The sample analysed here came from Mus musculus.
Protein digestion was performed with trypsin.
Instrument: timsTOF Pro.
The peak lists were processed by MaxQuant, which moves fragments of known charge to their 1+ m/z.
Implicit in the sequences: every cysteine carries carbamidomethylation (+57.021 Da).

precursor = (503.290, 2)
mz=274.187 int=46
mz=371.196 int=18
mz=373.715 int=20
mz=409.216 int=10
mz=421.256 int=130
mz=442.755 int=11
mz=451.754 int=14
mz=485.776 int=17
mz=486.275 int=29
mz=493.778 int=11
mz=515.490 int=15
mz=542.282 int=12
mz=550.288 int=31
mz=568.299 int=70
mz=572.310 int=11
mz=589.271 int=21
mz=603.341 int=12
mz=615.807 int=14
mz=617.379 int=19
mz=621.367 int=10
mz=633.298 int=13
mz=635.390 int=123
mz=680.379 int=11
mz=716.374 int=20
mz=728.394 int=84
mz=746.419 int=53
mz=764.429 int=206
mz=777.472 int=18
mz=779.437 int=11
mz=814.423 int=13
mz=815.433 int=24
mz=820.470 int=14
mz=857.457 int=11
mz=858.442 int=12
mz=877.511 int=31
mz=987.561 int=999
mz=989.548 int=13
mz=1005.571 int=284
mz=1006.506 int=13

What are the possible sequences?
QLEK(hib)FVR (90%)

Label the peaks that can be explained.
precursor 1005.571, y5 764.429, y3 421.256, y4 635.390, b4-NH3 568.299, y5-H2O 746.419, y2 274.187, y6 877.511, y5-H2O++ 373.715, y4-H2O 617.379, b3 371.196, b6-NH3 814.423

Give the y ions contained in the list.
y2, y3, y4, y5 and y6.

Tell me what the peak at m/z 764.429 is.
That's y5 at m/z 764.429, in other words the last 5 residues (EKFVR), charge 1+.

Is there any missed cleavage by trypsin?
Missed cleavages: none.